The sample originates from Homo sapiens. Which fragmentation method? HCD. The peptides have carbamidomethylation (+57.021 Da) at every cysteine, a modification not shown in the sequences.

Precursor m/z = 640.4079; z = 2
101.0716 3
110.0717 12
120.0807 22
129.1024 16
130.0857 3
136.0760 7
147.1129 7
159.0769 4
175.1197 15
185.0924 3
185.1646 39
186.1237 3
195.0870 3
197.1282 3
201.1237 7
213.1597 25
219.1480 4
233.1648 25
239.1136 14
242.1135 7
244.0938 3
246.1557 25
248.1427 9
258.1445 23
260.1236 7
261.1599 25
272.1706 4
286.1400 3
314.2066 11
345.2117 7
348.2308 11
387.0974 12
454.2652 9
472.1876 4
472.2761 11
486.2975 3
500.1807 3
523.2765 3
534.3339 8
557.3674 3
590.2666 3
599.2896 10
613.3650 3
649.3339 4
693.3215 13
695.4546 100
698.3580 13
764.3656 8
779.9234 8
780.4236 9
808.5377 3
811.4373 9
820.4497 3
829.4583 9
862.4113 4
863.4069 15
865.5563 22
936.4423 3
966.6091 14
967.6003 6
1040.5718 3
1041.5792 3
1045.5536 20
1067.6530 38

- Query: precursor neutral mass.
  Subtract 1.00728 from the m/z and multiply the result by 2: 1278.801 Da.

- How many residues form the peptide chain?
  Residue count: 12.

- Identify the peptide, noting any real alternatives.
  LVTTGIPVVKPR (99%)

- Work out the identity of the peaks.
  695.4546 is y6, 185.1646 is a2, 1067.6530 is y10, 213.1597 is b2, 865.5563 is y8, 175.1197 is y1, 966.6091 is y9, 348.2308 is y6^2+, 314.2066 is b3, 472.2761 is b5, 454.2652 is b5-H2O, 534.3339 is y10^2+, 201.1237 is internal VT, 242.1135 is internal TTG-H2O, 260.1236 is internal TTG, 159.0769 is internal TG, 272.1706 is y2, 808.5377 is y7, 197.1282 is internal PV

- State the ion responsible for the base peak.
  The ion at m/z 695.4546 is y6, corresponding to the last 6 residues (PVVKPR), charge 1+.

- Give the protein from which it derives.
  Bridge-like lipid transfer protein family member 2 (BLTP2, Q14667), residues 2049 to 2060.